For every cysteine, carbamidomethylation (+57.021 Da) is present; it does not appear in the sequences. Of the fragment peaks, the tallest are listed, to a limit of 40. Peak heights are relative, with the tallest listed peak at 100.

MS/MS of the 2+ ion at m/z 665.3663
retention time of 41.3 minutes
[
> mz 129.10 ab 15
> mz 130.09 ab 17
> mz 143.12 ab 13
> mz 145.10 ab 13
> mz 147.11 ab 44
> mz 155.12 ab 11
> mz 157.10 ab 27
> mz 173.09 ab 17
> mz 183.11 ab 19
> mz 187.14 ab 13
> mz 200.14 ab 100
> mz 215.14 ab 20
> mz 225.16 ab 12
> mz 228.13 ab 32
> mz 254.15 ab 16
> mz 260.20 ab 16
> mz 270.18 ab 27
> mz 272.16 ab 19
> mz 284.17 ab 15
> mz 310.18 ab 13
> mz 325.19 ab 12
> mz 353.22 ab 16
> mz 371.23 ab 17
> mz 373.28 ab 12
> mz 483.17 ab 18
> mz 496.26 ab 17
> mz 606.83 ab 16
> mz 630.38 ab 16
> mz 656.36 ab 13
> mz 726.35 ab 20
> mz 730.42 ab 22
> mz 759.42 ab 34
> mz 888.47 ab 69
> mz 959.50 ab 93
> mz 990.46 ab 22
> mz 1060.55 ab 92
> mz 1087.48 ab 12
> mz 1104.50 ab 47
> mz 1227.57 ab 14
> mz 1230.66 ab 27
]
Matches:
* VGLTAEEQELIK (confidence 99%)
PTMs: none
Molecular formula: C58H100N14O21
Calculated mass: 1328.7187 Da
Mass error: -0.5 ppm
Intensity explained: 62%
Backbone bonds with an ion: 10 of 11
Order taken from the database: Q8-E9
Annotation:
- y1, 147.11
- y2, 260.20
- y3, 373.28
- y5, 630.38
- y6, 759.42
- y7, 888.47
- y8, 959.50
- y9, 1060.55
- y11, 1230.66
- b2, 157.10
- b3, 270.18
- b4, 371.23
- y1-17, 130.09
- y11-18(2+), 606.83
- b4-18, 353.22
- a2, 129.10
- prec-18(2+), 656.36
- int(TA-28), 145.10
- int(TA), 173.09
- int(LT-28), 187.14
- int(LT), 215.14
- int(GLT-18), 254.15
- int(GLT), 272.16
Likely also present: NLNTYTEWYK, charge 2, m/z 666.32; its peaks: b2 228.13, y2 310.18, y3 496.26, y5 726.35, y7 990.46, y8 1104.50

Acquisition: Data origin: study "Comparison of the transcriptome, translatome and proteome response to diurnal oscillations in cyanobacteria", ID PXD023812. Sampled organism(s): Synechocystis sp. PCC 6803 substr. GT-I. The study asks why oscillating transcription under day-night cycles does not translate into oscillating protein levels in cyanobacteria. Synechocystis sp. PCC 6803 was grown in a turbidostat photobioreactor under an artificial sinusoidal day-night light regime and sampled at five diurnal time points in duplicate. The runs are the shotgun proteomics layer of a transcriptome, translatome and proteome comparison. The protease here was trypsin. Acquired on Q Exactive HF with HCD.